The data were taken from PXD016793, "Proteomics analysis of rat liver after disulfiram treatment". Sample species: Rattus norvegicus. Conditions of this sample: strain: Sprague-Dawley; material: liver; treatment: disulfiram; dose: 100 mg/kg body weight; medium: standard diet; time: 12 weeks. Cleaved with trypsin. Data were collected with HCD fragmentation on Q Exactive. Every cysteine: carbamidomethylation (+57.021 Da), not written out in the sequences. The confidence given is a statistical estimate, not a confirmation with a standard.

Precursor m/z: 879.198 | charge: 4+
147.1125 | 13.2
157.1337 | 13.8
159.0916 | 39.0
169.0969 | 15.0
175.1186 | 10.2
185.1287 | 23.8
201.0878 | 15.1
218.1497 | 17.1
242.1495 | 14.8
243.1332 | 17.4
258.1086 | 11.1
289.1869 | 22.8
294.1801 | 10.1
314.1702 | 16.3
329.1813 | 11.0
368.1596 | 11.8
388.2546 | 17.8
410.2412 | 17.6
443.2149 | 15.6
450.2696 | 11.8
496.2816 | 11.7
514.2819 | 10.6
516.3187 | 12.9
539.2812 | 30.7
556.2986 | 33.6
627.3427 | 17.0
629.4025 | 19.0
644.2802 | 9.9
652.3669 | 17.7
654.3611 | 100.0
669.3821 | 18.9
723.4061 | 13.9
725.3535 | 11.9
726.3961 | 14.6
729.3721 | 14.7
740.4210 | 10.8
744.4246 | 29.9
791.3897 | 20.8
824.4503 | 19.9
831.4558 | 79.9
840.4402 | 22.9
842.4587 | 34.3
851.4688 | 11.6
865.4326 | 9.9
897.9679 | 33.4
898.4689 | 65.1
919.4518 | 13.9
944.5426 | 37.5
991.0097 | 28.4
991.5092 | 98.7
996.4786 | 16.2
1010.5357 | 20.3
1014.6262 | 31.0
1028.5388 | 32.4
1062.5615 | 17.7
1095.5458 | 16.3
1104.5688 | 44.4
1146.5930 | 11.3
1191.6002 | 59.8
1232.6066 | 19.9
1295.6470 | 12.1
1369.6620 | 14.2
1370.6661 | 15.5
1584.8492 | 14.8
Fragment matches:
| m/z | ion |
|---|---|
| 147.1125 | y1 |
| 218.1497 | y2 |
| 289.1869 | y3 |
| 388.2546 | y4 |
| 516.3187 | y5 |
| 629.4025 | y6 |
| 744.4246 | y7 |
| 831.4558 | y8 |
| 944.5426 | y9 |
| 1104.5688 | y10 |
| 1191.6002 | y11 |
| 185.1287 | b2 |
| 314.1702 | b3 |
| 514.2819 | b5 |
| 729.3721 | b7 |
| 842.4587 | b8 |
| 1028.5388 | b9 |
| 824.4503 | b8-H2O |
| 1010.5357 | b9-H2O |
| 157.1337 | a2 |
| 242.1495 | internal VAA |
| 329.1813 | internal SQL |
| 410.2412 | internal PALQ |
| 539.2812 | internal PALQE |
| 652.3669 | internal PALQEL |
| 159.0916 | imm. W |
Top hit: LAETVSQLWPALQELAQCGNLSCLSDLQVAAK
Match probability: 99%
PTMs: only the fixed ones | Formula: C152H249N41O50S2 | Matched intensity: 45% | Bond coverage: 17 of 31 | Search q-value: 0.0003 | Source protein: Formimidoyltransferase-cyclodeaminase (Ftcd, O88618)